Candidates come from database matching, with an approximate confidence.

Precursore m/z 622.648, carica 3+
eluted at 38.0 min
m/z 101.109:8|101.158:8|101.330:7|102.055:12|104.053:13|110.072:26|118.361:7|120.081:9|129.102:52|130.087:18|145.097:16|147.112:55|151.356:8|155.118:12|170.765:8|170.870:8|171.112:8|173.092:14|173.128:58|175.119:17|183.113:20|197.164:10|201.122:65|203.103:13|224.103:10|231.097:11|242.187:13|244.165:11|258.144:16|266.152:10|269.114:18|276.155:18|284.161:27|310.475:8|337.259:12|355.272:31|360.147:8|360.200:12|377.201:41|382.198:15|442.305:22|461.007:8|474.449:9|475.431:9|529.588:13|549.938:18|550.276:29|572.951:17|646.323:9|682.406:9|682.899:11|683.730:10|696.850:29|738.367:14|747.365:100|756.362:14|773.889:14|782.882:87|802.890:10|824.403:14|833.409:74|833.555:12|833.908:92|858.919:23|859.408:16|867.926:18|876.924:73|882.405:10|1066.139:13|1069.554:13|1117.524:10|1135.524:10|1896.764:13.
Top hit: LSTATTRPTEGGSMVTEK, high
Calculated mass: 1864.9200 Da; Bond coverage: 10 of 17; Residues whose order the peaks leave open: P8-V15
Identified fragments: y1 (147.112), y2 (276.155), y3 (377.201), y11 (1135.524), y12++ (646.323), y13++ (696.850), y14++ (747.365), y15++ (782.882), y16++ (833.409), y17++ (876.924), b2 (201.122), y1-H2O (129.102), y1-NH3 (130.087), y2-H2O (258.144), y11-H2O (1117.524), y14-H2O++ (738.367), y15-H2O++ (773.889), y16-H2O++ (824.403), y17-H2O++ (867.926), b2-H2O (183.113), b3-H2O (284.161), a2 (173.128), internal TA-CO (145.097), internal TA (173.092), internal TT (203.103), internal TE (231.097), immonium E (102.055), immonium M (104.053), y16++ isotope (833.908)

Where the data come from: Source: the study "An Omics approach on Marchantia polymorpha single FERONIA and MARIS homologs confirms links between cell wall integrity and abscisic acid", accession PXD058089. In terms of species, the sample is from Marchantia polymorpha. The sample: run type: fraction series; material: thallus with rhizoids; pooled conditions: Tak-1, Tak-2, Mpfer-1, Mpmri-1; extract: strong cation exchange fractionation; fraction: SCX fraction 8. The protein sample was treated with trypsin for digestion. Recorded with HCD fragmentation (instrument: Q Exactive Plus).